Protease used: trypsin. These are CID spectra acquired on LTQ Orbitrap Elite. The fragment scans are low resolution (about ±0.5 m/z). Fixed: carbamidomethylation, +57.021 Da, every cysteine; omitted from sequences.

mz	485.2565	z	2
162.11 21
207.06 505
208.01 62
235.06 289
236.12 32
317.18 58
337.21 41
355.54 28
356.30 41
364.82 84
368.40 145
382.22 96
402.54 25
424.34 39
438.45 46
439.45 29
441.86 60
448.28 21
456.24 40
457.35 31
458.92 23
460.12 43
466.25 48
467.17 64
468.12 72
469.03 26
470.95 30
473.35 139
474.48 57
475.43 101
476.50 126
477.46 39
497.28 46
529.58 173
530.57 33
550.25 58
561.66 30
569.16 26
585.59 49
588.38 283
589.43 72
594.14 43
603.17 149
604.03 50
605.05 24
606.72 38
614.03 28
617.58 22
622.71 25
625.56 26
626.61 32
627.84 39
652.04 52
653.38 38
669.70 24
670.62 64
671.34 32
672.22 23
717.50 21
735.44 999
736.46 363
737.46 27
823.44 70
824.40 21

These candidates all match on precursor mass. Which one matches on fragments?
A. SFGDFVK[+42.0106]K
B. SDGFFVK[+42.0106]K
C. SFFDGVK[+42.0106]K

Choose C, SFFDGVK[+42.0106]K. The counts of b and y ions that match are 7 for A, 5 for B and 11 for C.

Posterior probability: 0.98
Fragment assignments: 207.06 a2; 235.06 b2; 317.18 y2; 368.40 y6^2; 382.22 b3; 473.35 y4; 474.48 y4 isotope; 476.50 precursor-H2O^2; 497.28 b4; 588.38 y5; 589.43 y5 isotope; 653.38 b6; 717.50 y6-H2O; 735.44 y6; 736.46 y6 isotope; 823.44 b7; 824.40 b7 isotope